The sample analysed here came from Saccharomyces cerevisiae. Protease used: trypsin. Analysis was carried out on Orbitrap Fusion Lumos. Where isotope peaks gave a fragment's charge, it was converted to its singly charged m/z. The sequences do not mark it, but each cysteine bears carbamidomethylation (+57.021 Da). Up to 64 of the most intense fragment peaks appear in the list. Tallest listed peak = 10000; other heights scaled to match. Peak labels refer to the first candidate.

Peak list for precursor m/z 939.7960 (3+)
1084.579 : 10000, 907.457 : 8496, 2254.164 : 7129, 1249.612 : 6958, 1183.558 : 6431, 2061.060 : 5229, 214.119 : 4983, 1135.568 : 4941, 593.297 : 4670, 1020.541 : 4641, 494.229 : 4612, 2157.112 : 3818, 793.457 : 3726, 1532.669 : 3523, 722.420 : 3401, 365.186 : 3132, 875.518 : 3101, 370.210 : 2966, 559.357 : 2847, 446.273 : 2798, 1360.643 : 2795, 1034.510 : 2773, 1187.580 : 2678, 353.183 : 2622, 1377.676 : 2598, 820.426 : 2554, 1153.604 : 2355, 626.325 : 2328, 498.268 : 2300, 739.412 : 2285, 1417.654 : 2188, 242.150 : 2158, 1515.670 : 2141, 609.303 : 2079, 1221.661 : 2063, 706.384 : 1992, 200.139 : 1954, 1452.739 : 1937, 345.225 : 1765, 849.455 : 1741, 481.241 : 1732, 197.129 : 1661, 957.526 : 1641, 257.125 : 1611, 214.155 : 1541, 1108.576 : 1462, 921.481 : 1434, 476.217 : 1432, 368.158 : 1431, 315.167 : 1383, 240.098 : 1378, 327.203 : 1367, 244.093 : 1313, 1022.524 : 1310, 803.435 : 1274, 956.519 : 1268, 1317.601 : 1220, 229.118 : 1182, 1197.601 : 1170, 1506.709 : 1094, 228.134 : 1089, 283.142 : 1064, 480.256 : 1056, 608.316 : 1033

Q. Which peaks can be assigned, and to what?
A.
  200.139 int NI-CO
  214.155 a2
  228.134 int NI
  229.118 int DL
  242.150 b2
  244.093 int NE
  257.125 int QQ
  315.167 int LSN
  327.203 int NIV
  353.183 b3-NH3
  365.186 y3
  370.210 b3
  476.217 y4-H2O
  480.256 b4-H2O
  481.241 b4-NH3
  494.229 y4
  498.268 b4
  593.297 y5
  608.316 b5-H2O
  609.303 b5-NH3
  626.325 b5
  706.384 y6
  739.412 b6
  820.426 y7
  849.455 b7-H2O
  907.457 y8
  921.481 b8-NH3
  1020.541 y9
  1022.524 b9-NH3
  1108.576 b10-H2O
  1135.568 y10
  1249.612 y11
  1360.643 y12-NH3
  1377.676 y12
  1506.709 y13

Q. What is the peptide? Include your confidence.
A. QIQQQLQATSANEQNDLSNIVESMK [confident]

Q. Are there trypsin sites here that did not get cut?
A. No missed sites.